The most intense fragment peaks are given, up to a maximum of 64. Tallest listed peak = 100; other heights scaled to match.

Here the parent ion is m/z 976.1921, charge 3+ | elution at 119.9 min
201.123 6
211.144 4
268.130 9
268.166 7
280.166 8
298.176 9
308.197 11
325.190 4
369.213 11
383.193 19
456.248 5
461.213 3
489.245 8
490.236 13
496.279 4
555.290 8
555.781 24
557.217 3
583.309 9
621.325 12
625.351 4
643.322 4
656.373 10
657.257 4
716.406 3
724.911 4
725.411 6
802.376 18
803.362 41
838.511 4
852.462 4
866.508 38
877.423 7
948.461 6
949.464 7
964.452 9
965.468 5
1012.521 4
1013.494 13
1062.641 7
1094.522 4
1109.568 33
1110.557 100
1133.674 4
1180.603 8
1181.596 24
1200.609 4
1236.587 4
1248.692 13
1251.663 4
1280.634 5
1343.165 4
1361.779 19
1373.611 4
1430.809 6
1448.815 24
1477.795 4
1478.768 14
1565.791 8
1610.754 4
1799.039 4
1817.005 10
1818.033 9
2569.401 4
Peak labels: 490.24 -> y4; 803.36 -> y7 +PSE; 1013.49 -> y9 +PI; 1110.56 -> y10 +P; 555.78 -> y10^2; 1181.60 -> y11 +A; 1280.63 -> y12 +V; 1478.77 -> y14 +PT; 1565.79 -> y15 +S; 656.37 -> b7; 866.51 -> b9 +PI; 1062.64 -> b11 +PV; 1133.67 -> b12 +A; 1248.69 -> b13 +D; 1361.78 -> b14 +I; 1448.82 -> b15 +S; 724.91 -> b15^2; 1817.01 -> b19; 1430.81 -> b15-18; 716.41 -> b15-17^2; 1799.04 -> b19-18; 838.51 -> a9; 201.12 -> internal IS; 211.14 -> internal PI; 268.17 -> internal PVA; 280.17 -> internal ISP-18; 298.18 -> internal ISP; 308.20 -> internal PIP; 325.19 -> internal NPI; 369.21 -> internal PTVA; 383.19 -> internal PVAD; 496.28 -> internal PVADI; 583.31 -> internal PVADIS; 621.33 -> internal PPIPSE; 657.26 -> internal PSEPMN[Deamidated]; 725.41 -> b15^2+i
Candidate sequences:
  KIGAATNPIPVADISPTVAPPIPSEPMN[Deamidated]K, 80%
  none of these, 20%
Precursor neutral mass: 2925.554 Da

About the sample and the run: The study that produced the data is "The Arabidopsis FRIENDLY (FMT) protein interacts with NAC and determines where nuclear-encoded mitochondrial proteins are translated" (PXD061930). Sample origin: Arabidopsis thaliana. Sample conditions: material: seedlings; time: 8 days growth, 6 h biotin labelling; medium: liquid medium; extract: streptavidin-purified biotinylated proteins, on-bead trypsin digest. Protease used: trypsin. The spectra were recorded on Q Exactive Plus.